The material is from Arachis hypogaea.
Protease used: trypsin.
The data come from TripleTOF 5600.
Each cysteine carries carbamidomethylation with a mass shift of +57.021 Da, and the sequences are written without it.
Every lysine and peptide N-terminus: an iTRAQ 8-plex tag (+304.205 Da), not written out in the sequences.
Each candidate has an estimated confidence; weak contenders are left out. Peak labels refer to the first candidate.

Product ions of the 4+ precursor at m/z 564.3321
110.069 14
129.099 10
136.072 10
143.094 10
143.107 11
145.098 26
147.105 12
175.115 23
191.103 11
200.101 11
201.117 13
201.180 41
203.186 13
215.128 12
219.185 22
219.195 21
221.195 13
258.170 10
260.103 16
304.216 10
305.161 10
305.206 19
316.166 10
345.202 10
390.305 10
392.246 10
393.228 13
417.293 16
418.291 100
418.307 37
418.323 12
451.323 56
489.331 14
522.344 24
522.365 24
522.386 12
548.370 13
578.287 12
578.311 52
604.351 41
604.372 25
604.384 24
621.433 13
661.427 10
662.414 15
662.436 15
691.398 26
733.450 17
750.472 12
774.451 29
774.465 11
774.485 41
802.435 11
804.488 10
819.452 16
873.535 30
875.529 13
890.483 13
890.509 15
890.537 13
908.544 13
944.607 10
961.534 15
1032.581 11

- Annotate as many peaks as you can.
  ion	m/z
y1+	451.32
y2+	522.37
y3+	621.43
y4+	750.47
y6+	908.54
y11++	691.40
b1+	418.29
b2+	489.33
b3+	604.35
b5+	774.47
b6+	873.54
y4-NH3+	733.45
y6-H2O+	890.54
a1+	390.31

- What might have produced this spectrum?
  LADIGVAMGITGTEVAK
ID confidence: 99%
Looks chimeric with: LPFAAAQIGQAFR, charge 3, m/z 565.33; its peaks: y3+ 393.23, y5+ 578.31, y7+ 819.45, y9+ 961.53